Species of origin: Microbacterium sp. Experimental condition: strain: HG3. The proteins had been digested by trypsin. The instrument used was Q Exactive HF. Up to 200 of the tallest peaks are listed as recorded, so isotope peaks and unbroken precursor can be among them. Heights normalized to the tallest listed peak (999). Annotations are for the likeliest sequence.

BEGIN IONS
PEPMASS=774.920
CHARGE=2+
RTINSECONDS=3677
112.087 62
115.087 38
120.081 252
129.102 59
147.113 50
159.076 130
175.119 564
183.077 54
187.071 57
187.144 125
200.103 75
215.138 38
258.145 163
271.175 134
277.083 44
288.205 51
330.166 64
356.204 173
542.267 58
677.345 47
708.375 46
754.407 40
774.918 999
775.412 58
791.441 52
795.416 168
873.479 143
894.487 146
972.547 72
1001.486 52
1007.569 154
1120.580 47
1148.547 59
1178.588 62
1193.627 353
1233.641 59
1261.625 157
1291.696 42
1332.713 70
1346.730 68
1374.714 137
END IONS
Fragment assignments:
ion	m/z
imm R-NH3	112.087
imm F	120.081
GE-CO internal	159.076
y1	175.119
b2-NH3	183.077
GE internal	187.071
b2	200.103
y2-NH3	271.175
y2	288.205
b3	356.204
b5	542.267
y5	708.375
b7	754.407
precursor^2	774.918
y6	795.416
y7	894.487
b9	1001.486
y8	1007.569
b10	1148.547
y10	1193.627
a11	1233.641
b11	1261.625
y11-NH3	1332.713
a12	1346.730
b12	1374.714
Peptide: AQRGELVSC[Carbamidomethyl]FLLR, probability 0.99
Modifications: carbamidomethylation on C9
Formula: C67H113N21O19S
Bonds covered: 10 of 12
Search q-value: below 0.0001
Observed mass: 1547.825 Da
Order taken from the database: A1-Q2, G4-E5